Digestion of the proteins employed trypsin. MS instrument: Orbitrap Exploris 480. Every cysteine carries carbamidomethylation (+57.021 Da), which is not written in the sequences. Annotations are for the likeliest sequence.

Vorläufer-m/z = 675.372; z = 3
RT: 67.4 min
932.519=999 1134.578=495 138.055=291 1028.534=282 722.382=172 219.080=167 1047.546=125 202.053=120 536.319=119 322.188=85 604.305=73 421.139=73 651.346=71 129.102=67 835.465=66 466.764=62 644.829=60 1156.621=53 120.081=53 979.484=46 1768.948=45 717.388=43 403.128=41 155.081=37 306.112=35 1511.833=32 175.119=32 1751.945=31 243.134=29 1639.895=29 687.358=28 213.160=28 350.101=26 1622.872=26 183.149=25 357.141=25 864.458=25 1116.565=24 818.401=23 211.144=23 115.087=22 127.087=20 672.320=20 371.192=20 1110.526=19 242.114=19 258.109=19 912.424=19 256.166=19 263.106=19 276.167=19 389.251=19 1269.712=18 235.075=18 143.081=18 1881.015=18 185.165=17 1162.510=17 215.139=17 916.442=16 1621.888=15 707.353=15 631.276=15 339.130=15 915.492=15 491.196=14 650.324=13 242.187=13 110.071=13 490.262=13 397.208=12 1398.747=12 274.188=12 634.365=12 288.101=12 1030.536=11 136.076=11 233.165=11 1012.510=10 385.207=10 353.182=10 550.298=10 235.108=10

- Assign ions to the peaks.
  175.119	y1 +R
322.188	y2 +F
550.298	y4 +LD
687.358	y5 +H
818.401	y6 +M
1028.534	y8 +PI
1156.621	y9 +K
1269.712	y10 +L
1398.747	y11 +E
1511.833	y12 +L
1639.895	y13 +Q
1768.948	y14 +E
143.081	b2 +AA
256.166	b3 +L
385.207	b4 +E
1621.888	y13-H2O
1622.872	y13-NH3
932.519	y15-H2O++
115.087	a2
353.182	LEQ-H2O internal
371.192	LEQ internal
707.353	PIMHLD internal
110.071	Imm-H
120.081	Imm-F

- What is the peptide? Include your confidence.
  AALEQLELKPIMHLDFR
Chance of being right: 0.99

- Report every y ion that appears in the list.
  y1, y2, y4, y5, y6, y8, y9, y10, y11, y12, y13 and y14.

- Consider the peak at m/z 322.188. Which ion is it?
  m/z 322.188 represents y2, namely the last 2 residues (FR), charge 1+.

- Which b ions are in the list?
  b2, b3 and b4.